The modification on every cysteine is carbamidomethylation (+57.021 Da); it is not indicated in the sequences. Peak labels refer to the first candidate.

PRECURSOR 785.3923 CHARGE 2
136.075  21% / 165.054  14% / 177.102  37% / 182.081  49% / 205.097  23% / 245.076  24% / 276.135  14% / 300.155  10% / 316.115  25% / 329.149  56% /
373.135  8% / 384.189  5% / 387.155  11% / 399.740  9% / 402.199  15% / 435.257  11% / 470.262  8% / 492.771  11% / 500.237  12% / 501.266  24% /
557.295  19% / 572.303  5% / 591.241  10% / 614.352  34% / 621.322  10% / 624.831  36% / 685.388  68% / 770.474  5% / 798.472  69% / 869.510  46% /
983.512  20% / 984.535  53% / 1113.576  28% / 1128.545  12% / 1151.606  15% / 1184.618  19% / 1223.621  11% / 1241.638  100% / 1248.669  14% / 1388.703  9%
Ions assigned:
* 182.081 = y1 +Y
* 329.149 = y2 +F
* 402.199 = b4
* 501.266 = b5 +V
* 614.352 = b6 +L
* 685.388 = b7 +A
* 798.472 = b8 +L
* 399.740 = b8++
* 869.510 = b9 +A
* 435.257 = b9++
* 984.535 = b10 +D
* 492.771 = b10++
* 1113.576 = b11 +E
* 557.295 = b11++
* 1184.618 = b12 +A
* 1241.638 = b13 +G
* 621.322 = b13++
* 1388.703 = b14 +F
* 384.189 = b4-H2O
* 1223.621 = b13-H2O
* 770.474 = a8
* 177.102 = internal-GF-CO
* 205.097 = internal-GF
* 245.076 = internal-DE
* 276.135 = internal-AGF
* 300.155 = internal-LAD
* 316.115 = internal-ADE
* 373.135 = internal-DEAG
* 136.075 = Imm-Y
First choice: KSADVLALADEAGFY - very strong
Elemental formula: C71H108N16O24 | Precursor error: -1.4 ppm | Matched intensity: 84% | Backbone bonds with an ion: 11 of 14 | Source protein: ADAMTS-like protein 2 (Adamtsl2, Q7TSK7) | Residues: 249-263 | Taxon: Mus musculus | Neutral mass: 1568.770 Da | Residues whose order the peaks leave open: K1-D4

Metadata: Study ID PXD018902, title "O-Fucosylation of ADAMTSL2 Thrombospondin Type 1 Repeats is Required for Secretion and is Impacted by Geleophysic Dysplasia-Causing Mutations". Derived from Mus musculus. Sample conditions: strain: HEK293T (expression host); material: purified recombinant ADAMTSL2-Myc-6xHis protein. Proteins were cut into peptides with trypsin. Spectra were recorded on Q Exactive using HCD fragmentation.